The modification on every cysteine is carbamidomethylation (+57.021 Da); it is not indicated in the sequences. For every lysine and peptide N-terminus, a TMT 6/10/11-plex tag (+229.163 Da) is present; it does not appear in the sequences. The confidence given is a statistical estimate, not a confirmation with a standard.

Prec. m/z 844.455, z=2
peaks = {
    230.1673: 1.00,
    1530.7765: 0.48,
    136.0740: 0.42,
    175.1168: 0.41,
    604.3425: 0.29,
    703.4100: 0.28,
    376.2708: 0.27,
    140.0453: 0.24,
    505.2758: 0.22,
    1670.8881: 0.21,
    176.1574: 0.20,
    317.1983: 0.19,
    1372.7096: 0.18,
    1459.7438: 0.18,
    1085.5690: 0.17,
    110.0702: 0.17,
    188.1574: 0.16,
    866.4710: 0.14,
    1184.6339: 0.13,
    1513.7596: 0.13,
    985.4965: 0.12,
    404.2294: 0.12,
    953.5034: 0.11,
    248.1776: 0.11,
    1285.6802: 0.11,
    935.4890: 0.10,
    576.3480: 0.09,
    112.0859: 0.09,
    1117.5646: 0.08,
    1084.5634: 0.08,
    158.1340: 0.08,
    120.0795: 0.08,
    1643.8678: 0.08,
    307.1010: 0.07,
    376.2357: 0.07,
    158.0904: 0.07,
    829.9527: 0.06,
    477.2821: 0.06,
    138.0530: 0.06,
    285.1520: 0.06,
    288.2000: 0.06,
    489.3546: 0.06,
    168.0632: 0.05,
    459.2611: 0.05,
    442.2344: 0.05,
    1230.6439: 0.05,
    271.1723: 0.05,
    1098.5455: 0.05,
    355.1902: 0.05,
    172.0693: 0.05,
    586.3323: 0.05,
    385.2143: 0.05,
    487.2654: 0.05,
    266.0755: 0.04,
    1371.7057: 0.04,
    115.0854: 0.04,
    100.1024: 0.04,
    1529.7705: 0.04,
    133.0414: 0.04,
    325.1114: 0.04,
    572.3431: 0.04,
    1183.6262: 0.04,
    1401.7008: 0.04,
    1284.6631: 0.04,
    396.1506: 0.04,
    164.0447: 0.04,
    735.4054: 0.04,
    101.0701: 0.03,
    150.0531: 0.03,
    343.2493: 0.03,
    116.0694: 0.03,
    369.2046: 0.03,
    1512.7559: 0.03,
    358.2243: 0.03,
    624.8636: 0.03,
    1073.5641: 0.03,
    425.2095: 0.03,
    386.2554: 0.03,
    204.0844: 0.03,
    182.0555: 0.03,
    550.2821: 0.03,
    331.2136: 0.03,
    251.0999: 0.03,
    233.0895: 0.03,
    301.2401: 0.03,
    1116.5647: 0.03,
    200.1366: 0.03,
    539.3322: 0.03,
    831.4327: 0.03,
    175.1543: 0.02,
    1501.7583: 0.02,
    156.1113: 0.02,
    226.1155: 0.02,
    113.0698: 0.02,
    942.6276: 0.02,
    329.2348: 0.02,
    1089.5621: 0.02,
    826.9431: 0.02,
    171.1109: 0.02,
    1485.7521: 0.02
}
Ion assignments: y1 175.1168 | y2 288.2000 | y4 459.2611 | y5 572.3431 | y6 735.4054 | y8 985.4965 | y9 1084.5634 | y10 1183.6262 | y12 1371.7057 | b1 317.1983 | b2 404.2294 | b3 505.2758 | b4 604.3425 | b5 703.4100 | b6 866.4710 | b7 953.5034 | b8 1116.5647 | y1-NH3 158.0904 | y2-NH3 271.1723 | y3-NH3 385.2143 | y4-NH3 442.2344 | b3-H2O 487.2654 | b4-H2O 586.3323 | b7-H2O 935.4890 | b8-H2O 1098.5455 | a2 376.2357 | a3 477.2821 | a4 576.3480 | internal-IGN 285.1520 | immonium R-NH3 112.0859 | immonium Y 136.0740 | cleaved tag 230.1673
Candidate: SSTVVYSYIGNLR 90%
PTMs: only the fixed ones | Elemental formula: C73[13C]4H123N18[15N]O23 | Share of listed intensity explained: 48% | Backbone bonds with an ion: 11 of 12 | Precursor neutral mass: 1686.895 Da

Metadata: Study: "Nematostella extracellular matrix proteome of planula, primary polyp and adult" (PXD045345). In terms of species, the sample is from Nematostella vectensis. Experimental condition: material: decellularized mesoglea (extracellular matrix). The digest was prepared with trypsin. The instrument used was Q Exactive.